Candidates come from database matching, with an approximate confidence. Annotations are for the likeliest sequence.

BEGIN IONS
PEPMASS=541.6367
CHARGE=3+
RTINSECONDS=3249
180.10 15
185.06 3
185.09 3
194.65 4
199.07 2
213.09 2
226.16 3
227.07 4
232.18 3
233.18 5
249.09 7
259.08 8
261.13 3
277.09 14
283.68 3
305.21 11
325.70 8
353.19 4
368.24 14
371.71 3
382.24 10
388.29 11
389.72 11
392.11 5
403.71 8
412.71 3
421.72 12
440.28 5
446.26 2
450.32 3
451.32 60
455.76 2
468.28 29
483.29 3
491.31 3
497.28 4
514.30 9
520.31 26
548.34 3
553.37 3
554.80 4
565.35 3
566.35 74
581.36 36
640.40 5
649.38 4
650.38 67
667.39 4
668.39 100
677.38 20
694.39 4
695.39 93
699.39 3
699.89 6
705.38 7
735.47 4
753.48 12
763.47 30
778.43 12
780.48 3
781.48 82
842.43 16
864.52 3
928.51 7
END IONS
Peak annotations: 668.39 -> b3, 695.39 -> y3, 781.48 -> b4, 566.35 -> y2, 650.38 -> b3-H2O, 451.32 -> y1, 581.36 -> b2, 763.47 -> b4-H2O, 468.28 -> b1, 520.31 -> precursor-CH4SO(3+), 677.38 -> y3-H2O, 842.43 -> y4, 277.09 -> internal M[Oxidation]E, 753.48 -> a4, 421.72 -> y4(2+), 778.43 -> y4-CH4SO, 389.72 -> y4-CH4SO(2+), 305.21 -> intact tag, 259.08 -> internal M[Oxidation]E-H2O, 928.51 -> b5, 249.09 -> internal M[Oxidation]E-CO, 640.40 -> a3, 392.11 -> internal M[Oxidation]ED, 440.28 -> a1, 261.13 -> internal LM[Oxidation], 226.16 -> y1(2+), 412.71 -> y4-H2O(2+), 553.37 -> a2, 864.52 -> b5-CH4SO, 283.68 -> y2(2+), 548.34 -> y2-H2O
Top hit: [TMTpro]-YLSLM[Oxidation]EDK[TMTpro], 99%
Formula: C60[13C]14H121N11[15N]4O22S
Calculated mass: 1621.8882 Da
Cleavages seen: 7 of 7
Order not fixed by the main ion series: none

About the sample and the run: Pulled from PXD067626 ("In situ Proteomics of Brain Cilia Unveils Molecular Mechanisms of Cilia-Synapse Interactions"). organism=Mus musculus. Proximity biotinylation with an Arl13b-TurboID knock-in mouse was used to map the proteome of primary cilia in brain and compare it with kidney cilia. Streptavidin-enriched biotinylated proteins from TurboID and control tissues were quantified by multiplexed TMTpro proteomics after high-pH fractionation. Experimental condition: extract: streptavidin-enriched biotinylated proteins; fraction: fraction 6. Digestion of the proteins employed trypsin. Fragmentation was carried out by HCD.